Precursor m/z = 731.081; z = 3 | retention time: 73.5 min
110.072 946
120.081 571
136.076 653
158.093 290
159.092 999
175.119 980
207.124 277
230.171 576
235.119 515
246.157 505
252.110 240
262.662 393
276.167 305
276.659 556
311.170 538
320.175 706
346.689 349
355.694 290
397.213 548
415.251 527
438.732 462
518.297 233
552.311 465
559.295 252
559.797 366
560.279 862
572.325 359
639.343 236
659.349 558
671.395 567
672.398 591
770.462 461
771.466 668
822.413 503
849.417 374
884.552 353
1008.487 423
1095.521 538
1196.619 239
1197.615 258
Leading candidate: [+229.1629]-LDNVVILPHIGSADIETR (probable, 90%)
Mods: a TMT 6/10/11-plex tag on the N-terminus
Molecular formula: C94[13C]4H164N25[15N]O30
Share of listed intensity explained: 24%
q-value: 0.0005
Annotated peaks: 175.119 is y1, 276.167 is y2, 518.297 is y4, 572.325 is b3, 671.395 is b4, 770.462 is b5, 158.093 is y1-NH3, 110.072 is imm H, 230.171 is intact tag

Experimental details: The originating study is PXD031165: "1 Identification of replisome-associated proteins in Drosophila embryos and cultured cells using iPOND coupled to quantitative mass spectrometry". Sampled organism(s): Drosophila melanogaster. The proteins underwent trypsin digestion. Fragmentation: HCD.